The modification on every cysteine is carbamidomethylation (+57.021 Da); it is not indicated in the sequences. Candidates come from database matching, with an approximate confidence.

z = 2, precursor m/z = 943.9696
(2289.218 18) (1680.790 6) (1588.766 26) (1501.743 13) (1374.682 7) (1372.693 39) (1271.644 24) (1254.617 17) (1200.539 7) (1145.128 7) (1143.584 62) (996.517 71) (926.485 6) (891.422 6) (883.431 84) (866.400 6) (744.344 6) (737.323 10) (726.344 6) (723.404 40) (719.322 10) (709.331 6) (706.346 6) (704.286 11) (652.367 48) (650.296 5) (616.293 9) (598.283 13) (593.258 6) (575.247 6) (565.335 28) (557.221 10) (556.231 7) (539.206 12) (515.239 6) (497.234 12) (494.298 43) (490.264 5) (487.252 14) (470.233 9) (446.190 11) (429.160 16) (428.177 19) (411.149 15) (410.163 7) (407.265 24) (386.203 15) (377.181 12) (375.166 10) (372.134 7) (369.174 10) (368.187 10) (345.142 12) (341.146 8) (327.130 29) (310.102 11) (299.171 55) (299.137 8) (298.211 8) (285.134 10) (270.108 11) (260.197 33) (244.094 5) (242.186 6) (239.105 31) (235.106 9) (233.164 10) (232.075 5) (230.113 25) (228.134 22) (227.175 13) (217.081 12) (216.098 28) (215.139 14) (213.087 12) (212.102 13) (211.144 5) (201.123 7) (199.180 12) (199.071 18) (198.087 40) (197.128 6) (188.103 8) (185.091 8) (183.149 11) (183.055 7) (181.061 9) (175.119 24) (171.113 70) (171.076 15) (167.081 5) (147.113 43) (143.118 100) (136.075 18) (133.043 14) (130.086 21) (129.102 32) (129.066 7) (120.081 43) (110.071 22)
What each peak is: a2 = 143.118, y8 = 883.431, y9 = 996.517, b2 = 171.113, y10 = 1143.584, b3 = 299.171, y6 = 652.367, immonium F = 120.081, y4 = 494.298, y1 = 147.113, y7 = 723.404, internal QS-H2O = 198.087, y12 = 1372.693, y2 = 260.197, y1-H2O = 129.102, internal QSE-H2O = 327.130, internal QS = 216.098, y5 = 565.335, y14 = 1588.766, internal TQ = 230.113, y11 = 1271.644, y3 = 407.265, internal VQ = 228.134, y1-NH3 = 130.086, internal SE-H2O = 199.071, y11-NH3 = 1254.617, b4 = 386.203, immonium C(cam) = 133.043, y13 = 1501.743, b6-H2O = 598.283, internal TQ-H2O = 212.102, internal TQF = 377.181, b5-H2O = 497.234, internal SE = 217.081, internal QSE = 345.142, internal QSET = 446.190, b4-NH3 = 369.174, b6 = 616.293, internal SF = 235.106, internal QS-CO = 188.103, b8 = 891.422, b7 = 744.344, y8-NH3 = 866.400, b7-H2O = 726.344, y2-H2O = 242.186, internal TQFL = 490.264, internal CA = 232.075
Top hit: AVQSETQFLCASASFLK, 99%
PTMs: only the fixed ones
Monoisotopic mass: 1885.9244 Da
Error: +0.1 ppm
Backbone bonds with an ion: 15 of 16
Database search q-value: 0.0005
Neutral mass: 1885.925 Da
Order not fixed by the main ion series: A1-V2

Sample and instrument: Organisms in this study: Spodoptera frugiperda and Trichoplusia ni. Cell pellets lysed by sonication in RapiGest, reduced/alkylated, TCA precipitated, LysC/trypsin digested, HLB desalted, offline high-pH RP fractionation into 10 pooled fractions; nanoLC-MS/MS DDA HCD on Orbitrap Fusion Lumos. Sample conditions: strain: Sf21; material: cells; extract: tryptic peptides, high pH reversed-phase prefractionated; method: MaxQuant Andromeda peak list, HCD FTMS. The peptides result from digestion with trypsin. Fragment peaks have been charge-reduced to 1+ wherever their charge could be determined.